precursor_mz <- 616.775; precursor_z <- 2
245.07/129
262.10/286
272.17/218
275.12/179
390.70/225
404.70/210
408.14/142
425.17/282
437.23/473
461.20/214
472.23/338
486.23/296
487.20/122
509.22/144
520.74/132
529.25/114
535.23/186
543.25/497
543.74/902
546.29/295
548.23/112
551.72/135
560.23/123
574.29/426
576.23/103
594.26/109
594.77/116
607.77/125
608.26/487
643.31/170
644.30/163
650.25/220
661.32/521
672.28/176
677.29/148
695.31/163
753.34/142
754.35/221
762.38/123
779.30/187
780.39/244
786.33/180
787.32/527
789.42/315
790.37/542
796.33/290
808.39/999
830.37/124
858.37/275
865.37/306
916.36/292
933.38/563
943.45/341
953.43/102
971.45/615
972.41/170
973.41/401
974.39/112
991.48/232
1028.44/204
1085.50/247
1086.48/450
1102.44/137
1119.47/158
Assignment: IWHHSFYNE
Conf.: near certain, 99%
Elemental formula: C59H73N15O15
Calculated mass: 1231.5411 Da
Explained intensity: 58%
Cleavages seen: 8 of 8
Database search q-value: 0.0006
Peaks accounted for: {"808.39": "b_6", "971.45": "b_7", "933.38": "y_7", "790.37": "b_6-H2O", "661.32": "b_5", "543.25": "b_8++", "608.26": "p-NH3++", "437.23": "b_3", "574.29": "b_4", "943.45": "a_7", "486.23": "b_7++", "546.29": "a_4", "916.36": "y_7-NH3", "796.33": "y_6", "262.10": "y_2", "425.17": "y_3", "1085.50": "b_8", "780.39": "a_6", "272.17": "a_2", "404.70": "b_6++", "779.30": "y_6-NH3", "535.23": "int HSFY", "643.31": "b_5-H2O", "1119.47": "y_8", "509.22": "int HHSF", "408.14": "y_3-NH3", "1102.44": "y_8-NH3", "551.72": "y_8-NH3++", "245.07": "y_2-NH3", "607.77": "p-H2O++", "560.23": "y_8++", "548.23": "int WHHS", "953.43": "b_7-H2O"}

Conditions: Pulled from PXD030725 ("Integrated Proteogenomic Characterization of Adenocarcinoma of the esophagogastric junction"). Organism: Homo sapiens. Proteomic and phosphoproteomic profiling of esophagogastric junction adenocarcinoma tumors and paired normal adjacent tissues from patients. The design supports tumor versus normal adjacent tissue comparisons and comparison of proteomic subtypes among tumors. The sample: material: esophagogastric junction tissue. Peptides were produced with trypsin as the protease. Instrument for these spectra: autoflex.